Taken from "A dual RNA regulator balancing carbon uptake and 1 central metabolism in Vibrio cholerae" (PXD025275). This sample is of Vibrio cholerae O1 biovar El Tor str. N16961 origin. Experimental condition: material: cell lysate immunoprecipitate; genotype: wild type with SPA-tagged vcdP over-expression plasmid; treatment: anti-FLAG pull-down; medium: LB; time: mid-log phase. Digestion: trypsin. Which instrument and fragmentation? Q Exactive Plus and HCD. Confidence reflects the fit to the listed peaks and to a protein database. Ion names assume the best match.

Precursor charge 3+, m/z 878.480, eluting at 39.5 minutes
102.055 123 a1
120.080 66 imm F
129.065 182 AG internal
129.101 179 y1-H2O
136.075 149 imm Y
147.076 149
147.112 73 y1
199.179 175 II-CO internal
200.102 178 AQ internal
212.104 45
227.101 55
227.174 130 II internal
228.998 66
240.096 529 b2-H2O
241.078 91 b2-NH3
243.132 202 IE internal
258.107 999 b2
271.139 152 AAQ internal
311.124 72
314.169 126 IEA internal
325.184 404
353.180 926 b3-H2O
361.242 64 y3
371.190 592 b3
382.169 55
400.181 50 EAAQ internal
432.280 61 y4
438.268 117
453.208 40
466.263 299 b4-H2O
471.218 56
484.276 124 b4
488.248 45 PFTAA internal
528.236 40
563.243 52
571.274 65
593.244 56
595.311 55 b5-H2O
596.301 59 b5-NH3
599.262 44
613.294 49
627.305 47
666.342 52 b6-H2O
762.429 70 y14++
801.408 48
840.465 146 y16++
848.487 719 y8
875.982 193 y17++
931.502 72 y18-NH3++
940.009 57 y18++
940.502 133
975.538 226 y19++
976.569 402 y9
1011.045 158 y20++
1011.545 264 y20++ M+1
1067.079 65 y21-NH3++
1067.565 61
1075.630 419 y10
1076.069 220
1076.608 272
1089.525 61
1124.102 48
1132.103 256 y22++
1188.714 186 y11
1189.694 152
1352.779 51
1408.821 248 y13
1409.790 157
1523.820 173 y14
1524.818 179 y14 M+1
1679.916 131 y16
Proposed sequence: EQIIEAAQAGVN(+0.98)GYIVKPFTAATLK
ID confidence: 70%
Neutral mass: 2632.418 Da